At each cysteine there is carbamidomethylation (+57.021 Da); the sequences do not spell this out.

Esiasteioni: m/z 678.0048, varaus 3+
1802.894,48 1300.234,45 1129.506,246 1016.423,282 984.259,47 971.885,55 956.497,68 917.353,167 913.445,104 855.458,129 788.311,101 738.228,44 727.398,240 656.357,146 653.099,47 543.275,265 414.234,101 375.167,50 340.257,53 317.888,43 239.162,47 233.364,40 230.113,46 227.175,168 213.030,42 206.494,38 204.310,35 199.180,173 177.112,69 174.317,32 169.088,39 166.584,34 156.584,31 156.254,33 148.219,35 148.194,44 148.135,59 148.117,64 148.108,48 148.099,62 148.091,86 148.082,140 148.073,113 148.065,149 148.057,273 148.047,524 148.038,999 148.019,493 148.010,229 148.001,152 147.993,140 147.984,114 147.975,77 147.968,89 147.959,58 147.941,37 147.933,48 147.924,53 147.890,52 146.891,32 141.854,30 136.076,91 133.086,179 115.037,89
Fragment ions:
- 414.234: y4
- 543.275: y5
- 656.357: y6
- 727.398: y7
- 855.458: y8
- 956.497: y9
- 913.445: b7
- 136.076: imm Y
Candidate peptides:
  IDQWLEQYTQAIETAGR(+10)	very likely
Modified residues: a heavy SILAC label on R17 | Theoretical neutral mass: 2030.9937 Da | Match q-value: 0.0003 | Source protein: Lymphocyte-specific protein 1 (LSP1, P33241)

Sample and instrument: The material is from Homo sapiens. Recorded for this sample: strain: Jurkat T cells with heavy-labelled Raji B cells; material: PD-1-OST affinity-purified complexes from cell lysate; extract: Strep-Tactin affinity purification. The peptides come from proteins digested with trypsin. Tandem mass spectra were obtained on Orbitrap Fusion Lumos. Fragments with a clear isotope pattern were recalculated as singly charged ions.